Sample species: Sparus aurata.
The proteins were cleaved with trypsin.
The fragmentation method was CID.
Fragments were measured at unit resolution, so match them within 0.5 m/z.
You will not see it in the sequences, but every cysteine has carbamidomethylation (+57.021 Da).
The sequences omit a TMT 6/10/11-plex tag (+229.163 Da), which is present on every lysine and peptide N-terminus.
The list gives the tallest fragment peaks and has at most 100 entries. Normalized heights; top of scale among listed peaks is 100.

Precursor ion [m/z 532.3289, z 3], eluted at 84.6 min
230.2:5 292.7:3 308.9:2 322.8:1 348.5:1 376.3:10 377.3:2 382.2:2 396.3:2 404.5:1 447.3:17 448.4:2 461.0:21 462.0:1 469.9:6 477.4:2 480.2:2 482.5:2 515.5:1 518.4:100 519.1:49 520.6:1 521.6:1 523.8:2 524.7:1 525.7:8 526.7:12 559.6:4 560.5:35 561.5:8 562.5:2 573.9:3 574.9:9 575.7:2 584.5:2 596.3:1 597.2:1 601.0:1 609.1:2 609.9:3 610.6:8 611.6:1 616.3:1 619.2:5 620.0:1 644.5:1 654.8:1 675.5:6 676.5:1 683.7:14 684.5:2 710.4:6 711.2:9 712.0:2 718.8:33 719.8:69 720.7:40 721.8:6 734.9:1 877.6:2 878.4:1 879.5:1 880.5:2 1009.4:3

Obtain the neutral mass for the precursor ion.
Using (m/z − 1.00728) × 3, the mass is 1593.965 Da.

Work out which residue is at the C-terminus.
Lysine, K.

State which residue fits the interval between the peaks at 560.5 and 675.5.
They sit 115.0 apart, and that matches aspartate (D) (residue mass 115.0).

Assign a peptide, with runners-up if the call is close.
GKFEDLAK
Probability: 0.99

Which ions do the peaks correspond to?
376.3 y1 +K, 447.3 y2 +A, 560.5 y3 +L, 675.5 y4 +D, 461.0 b4++, 518.4 b5++ +D, 574.9 b6++ +L, 610.6 b7++ +A, 526.7 parent-H2O+++, 377.3 y1 M+1, 448.4 y2 M+1, 561.5 y3 M+1, 676.5 y4 M+1

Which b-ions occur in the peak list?
b4, b5, b6 and b7.

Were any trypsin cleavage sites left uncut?
1 missed: after K2.

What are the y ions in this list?
y1, y2, y3 and y4.